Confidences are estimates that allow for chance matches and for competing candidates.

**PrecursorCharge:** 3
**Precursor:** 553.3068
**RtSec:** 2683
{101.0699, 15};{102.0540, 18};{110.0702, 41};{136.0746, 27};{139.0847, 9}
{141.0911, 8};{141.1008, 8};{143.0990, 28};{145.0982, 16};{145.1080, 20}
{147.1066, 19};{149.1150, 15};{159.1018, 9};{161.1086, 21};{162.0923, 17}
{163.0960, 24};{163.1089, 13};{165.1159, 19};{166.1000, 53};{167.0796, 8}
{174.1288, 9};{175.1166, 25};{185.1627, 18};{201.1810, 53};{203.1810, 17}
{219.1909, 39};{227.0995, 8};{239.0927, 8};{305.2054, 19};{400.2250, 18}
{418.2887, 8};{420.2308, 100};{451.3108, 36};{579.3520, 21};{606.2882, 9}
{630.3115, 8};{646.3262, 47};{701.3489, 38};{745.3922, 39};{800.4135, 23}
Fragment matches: {"400.2250": "y3 +QRP", "630.3115": "y5 +TE", "701.3489": "y6 +A", "800.4135": "y7 +V", "420.2308": "b1 +[iTRAQ8plex]-D", "646.3262": "b3 +PE", "745.3922": "b4 +V", "101.0699": "immonium Q", "102.0540": "immonium E"}
Interpretation: [iTRAQ8plex]-DPEVLVATEQRP
Est. probability: 0.99
Matched intensity: 33%
Bonds covered: 7 of 11
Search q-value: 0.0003
Protein match: Proteasome subunit alpha type-1 (Prosalpha6, P12881)
Position in protein: 268-279
Organism: Drosophila melanogaster
Measured neutral mass: 1656.899 Da
Residues the ladder does not order: P2-E3, T8-E9, Q10-P12

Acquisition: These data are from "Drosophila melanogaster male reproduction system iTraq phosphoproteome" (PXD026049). The biological source of the sample is Drosophila melanogaster. Male reproductive systems (testis, accessory gland, ejaculatory duct and bulb) dissected; proteins extracted, digested, iTRAQ-labelled, phosphopeptides enriched with TiO2; LC-MS/MS on Q Exactive HF. Sample conditions: material: male reproductive system (testis, accessory gland, ejaculatory duct, ejaculatory bulb); extract: TiO2 phosphopeptide enrichment; mixed conditions: Wolbachia wMel-infected and uninfected males, 3 replicates each. Digest: trypsin. The instrument in this experiment was Q Exactive HF; ions were fragmented by HCD.